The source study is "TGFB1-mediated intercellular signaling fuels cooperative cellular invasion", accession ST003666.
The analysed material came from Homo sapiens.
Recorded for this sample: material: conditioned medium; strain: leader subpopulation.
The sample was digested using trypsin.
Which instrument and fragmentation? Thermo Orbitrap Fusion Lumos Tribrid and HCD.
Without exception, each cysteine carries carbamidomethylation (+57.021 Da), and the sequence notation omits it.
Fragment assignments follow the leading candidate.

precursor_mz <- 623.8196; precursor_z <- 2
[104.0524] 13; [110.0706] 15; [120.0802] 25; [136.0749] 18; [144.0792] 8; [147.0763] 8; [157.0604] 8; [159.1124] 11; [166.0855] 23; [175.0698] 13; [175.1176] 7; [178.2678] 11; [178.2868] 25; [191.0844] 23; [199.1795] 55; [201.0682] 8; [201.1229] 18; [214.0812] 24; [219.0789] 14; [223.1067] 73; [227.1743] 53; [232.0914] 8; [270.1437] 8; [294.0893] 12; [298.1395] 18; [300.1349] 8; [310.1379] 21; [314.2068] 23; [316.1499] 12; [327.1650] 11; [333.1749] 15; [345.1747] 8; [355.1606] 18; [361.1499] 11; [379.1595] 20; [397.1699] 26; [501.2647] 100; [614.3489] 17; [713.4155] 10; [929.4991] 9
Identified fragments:
m/z 104.05: immonium M
m/z 191.08: a2
m/z 201.07: b2-18
m/z 219.08: b2
m/z 300.13: b3-18
m/z 314.21: int(TVI)
m/z 316.15: y3-17
m/z 333.17: y3
m/z 355.16: int(PAGE)
m/z 501.26: y5
m/z 614.35: y6
m/z 713.42: y7
Top hit: MSVDTVIPAGEK
P(correct): 0.99
Next best: -
Modified residues: none
Formula: C53H91N13O19S
Precursor mass error: -2.3 ppm
Matched intensity: 32%
Cleavages seen: 5 of 11
Organism: Homo sapiens
Termini: one end was not made by the enzyme
Order taken from the database: M1-S2, V3-T5, P8-A9, G10-K12